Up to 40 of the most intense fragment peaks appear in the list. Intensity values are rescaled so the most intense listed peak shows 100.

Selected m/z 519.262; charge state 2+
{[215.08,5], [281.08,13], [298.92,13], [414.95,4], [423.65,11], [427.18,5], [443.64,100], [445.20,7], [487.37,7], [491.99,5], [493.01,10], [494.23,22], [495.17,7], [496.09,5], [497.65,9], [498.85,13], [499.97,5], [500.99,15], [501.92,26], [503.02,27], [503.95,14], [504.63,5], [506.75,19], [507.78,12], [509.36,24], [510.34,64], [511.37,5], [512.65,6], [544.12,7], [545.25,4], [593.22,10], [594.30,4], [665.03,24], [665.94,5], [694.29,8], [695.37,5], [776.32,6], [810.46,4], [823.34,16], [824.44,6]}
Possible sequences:
* VDETVSM(ox)IK | 98%
Modifications: oxidation on M7
Theoretical neutral mass: 1036.5111 Da
Matched intensity: 30%
Bond coverage: 4 of 8
Peak annotations: b2 215.08 | b4-H2O 427.18 | b4 445.20 | y4 494.23 | y4 iso1 495.17 | precursor-H2O^2 510.34 | b5 544.12 | y5 593.22 | y5 iso1 594.30 | y6 694.29 | y6 iso1 695.37 | y7 823.34 | y7 iso1 824.44

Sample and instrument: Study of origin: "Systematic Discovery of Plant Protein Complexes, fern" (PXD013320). organism=Ceratopteris richardii. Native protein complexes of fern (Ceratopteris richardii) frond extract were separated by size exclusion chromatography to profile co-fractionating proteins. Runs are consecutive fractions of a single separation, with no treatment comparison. Frozen fronds powdered, extracted in Tris/NaCl/NP40 buffer, fractionated by SEC (BioSep SEC-s4000), SP3 bead digestion with trypsin, C18 desalting, Orbitrap Fusion data-dependent CID, 75 min gradient. Sample details: run type: fraction series; material: frond extract; extract: native extract, size exclusion chromatography. Peptides were generated by digestion with trypsin. MS/MS acquired on Orbitrap Fusion. Fragments were measured at unit resolution, so match them within 0.5 m/z.